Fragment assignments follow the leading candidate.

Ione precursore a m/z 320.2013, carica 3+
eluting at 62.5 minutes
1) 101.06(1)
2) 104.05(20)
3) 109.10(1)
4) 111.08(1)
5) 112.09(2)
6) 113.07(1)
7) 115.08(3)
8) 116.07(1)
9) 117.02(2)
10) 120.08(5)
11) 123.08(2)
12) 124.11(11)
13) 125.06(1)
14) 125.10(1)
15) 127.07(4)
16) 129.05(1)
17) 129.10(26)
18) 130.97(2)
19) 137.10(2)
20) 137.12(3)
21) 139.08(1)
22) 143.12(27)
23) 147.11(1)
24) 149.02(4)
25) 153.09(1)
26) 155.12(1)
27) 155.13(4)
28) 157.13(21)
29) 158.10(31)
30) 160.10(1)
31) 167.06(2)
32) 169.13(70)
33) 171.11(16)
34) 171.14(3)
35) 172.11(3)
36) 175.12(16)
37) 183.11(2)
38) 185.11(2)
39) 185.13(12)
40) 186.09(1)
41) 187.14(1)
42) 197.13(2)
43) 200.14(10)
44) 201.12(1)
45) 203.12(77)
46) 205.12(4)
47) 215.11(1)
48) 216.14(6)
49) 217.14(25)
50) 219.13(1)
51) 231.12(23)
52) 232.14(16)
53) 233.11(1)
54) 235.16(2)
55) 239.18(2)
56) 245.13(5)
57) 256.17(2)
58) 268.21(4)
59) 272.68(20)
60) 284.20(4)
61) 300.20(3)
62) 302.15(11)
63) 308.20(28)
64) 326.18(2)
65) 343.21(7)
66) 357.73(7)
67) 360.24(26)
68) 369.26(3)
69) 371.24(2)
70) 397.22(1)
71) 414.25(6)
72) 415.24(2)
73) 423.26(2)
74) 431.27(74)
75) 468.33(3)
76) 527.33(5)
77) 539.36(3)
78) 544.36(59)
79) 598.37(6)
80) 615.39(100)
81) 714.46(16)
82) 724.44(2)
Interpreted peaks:
175.12 y1 +R
232.14 y2 +G
360.24 y3 +K
431.27 y4 +A
216.14 y4^2+
544.36 y5 +L
272.68 y5^2+
615.39 y6 +A
308.20 y6^2+
714.46 y7 +V
357.73 y7^2+
423.26 y8^2+ +M
245.13 b2 +LM
215.11 y2-NH3
343.21 y3-NH3
172.11 y3-NH3^2+
414.25 y4-NH3
527.33 y5-NH3
598.37 y6-NH3
217.14 a2
143.12 int(VA-CO)
157.13 int(AL-CO)
171.11 int(VA)
185.13 int(AL)
200.14 int(AK)
203.12 int(MV-CO)
231.12 int(MV)
256.17 int(ALA)
284.20 int(VAL)
302.15 int(MVA)
104.05 immonium M
112.09 immonium R-NH3
Potential peptides: {"LMVALAKGR": "secure"}
Modified residues: none | Chemical formula: C42H79N13O10S | Calculated monoisotopic mass: 957.5794 Da | Error: +2.8 ppm | Explained intensity: 74% | Observed mass: 957.582 Da | Residues the ladder does not order: none

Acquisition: The sample was prepared from Homo sapiens. The sample: material: breast tumour tissue (FFPE) spiked with super-SILAC mix. Digestion was done with trypsin. How were the ions fragmented? By HCD.